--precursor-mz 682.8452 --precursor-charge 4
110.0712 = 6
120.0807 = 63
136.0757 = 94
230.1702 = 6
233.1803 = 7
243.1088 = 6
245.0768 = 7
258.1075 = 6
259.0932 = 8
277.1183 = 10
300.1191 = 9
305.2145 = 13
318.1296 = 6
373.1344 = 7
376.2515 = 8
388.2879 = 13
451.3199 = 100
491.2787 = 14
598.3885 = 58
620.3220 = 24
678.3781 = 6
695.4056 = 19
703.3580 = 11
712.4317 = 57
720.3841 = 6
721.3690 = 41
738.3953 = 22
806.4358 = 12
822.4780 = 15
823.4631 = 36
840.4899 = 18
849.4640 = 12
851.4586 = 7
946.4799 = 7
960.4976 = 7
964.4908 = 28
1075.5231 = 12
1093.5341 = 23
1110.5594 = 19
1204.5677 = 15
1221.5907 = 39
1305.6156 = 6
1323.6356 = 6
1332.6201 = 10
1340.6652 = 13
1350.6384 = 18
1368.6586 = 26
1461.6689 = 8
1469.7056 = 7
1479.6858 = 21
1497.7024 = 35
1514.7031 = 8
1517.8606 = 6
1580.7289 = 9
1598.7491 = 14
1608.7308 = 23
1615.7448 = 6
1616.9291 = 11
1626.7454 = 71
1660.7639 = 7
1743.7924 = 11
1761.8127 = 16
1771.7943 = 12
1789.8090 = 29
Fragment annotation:
y1 451.3199
y2 598.3885
y3 712.4317
y4 840.4899
b5 849.4640
b6 964.4908
b7 1093.5341
b8 1221.5907
b9 1368.6586
b10 1497.7024
b11 1626.7454
b12 1789.8090
y3-17 695.4056
y4-18 822.4780
y4-17 823.4631
b6-18 946.4799
b7-18 1075.5231
b8-17 1204.5677
b9-18 1350.6384
b10-18 1479.6858
b11-18 1608.7308
b12-18 1771.7943
a9 1340.6652
a10 1469.7056
a11 1598.7491
a12 1761.8127
int. QN 243.1088
int. DE 245.0768
int. EQ 258.1075
int. EE 259.0932
int. FE 277.1183
int. DEQ 373.1344
imm F 120.0807
imm Y 136.0757
intact tag 305.2145
Shortlist:
* ADETK[TMTpro]DEQFEEYVQNFK[TMTpro], 0.99
Molecular formula: C109[13C]14H184N24[15N]4O41; Calculated mass: 2727.3525 Da; Intensity explained: 75%; Cleavages seen: 12 of 16; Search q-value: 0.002; Neutral mass: 2727.352 Da; Order taken from the database: A1-K5

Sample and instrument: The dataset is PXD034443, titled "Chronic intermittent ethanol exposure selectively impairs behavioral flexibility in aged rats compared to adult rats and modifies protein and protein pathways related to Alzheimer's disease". Sample species: Rattus norvegicus. Conditions of this sample: material: hippocampus; time: young adult (8 weeks old at start); tmt mix: ethanol gavage and water gavage rats; fraction: 13. Digestion enzyme: trypsin. The measurements were made on Q Exactive HF.